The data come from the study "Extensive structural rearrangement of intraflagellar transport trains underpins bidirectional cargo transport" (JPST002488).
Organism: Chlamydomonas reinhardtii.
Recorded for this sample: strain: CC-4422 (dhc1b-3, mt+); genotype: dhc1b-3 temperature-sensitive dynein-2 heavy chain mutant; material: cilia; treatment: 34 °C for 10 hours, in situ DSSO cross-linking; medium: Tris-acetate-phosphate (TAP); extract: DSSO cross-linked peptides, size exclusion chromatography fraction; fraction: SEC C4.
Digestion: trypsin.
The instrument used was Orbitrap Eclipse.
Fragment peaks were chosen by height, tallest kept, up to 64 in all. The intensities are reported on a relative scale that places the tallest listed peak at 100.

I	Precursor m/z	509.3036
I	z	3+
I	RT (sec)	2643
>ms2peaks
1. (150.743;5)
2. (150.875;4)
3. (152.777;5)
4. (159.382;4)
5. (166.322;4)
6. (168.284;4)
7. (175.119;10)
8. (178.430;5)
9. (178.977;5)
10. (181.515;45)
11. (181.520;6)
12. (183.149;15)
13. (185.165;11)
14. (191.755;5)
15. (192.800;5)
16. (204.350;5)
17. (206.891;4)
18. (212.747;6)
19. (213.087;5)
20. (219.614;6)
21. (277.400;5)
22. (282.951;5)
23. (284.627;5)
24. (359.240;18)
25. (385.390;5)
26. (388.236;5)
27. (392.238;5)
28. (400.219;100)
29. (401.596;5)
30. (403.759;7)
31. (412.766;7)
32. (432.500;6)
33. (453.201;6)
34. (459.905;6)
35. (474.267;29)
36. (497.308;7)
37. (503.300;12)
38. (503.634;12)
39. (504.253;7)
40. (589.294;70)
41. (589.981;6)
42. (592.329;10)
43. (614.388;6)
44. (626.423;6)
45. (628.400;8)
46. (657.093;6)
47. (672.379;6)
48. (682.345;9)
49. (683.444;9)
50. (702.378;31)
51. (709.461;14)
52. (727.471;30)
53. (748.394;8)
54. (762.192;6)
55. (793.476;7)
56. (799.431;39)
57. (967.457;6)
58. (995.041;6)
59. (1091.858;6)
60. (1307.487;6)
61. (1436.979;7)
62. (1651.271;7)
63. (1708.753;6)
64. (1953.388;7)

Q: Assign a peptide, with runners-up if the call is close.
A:
* VLKLTATPIDDAIR	very strong, 99%

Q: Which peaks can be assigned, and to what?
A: {"400.219": "y7++", "589.294": "y5", "799.431": "y7", "702.378": "y6", "727.471": "b7", "474.267": "y4", "359.240": "y3", "709.461": "b7-H2O", "503.634": "parent-H2O+++ isotope", "503.300": "parent-H2O+++", "185.165": "a2", "175.119": "y1", "403.759": "b8-H2O++", "412.766": "b8++", "626.423": "b6"}

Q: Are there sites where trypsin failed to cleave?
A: Missed sites: 1, after K3.

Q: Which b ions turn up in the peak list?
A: b6, b7 and b8.

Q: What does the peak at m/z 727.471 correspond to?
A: It is b7 at m/z 727.471: the first 7 residues (VLKLTAT), charge 1+.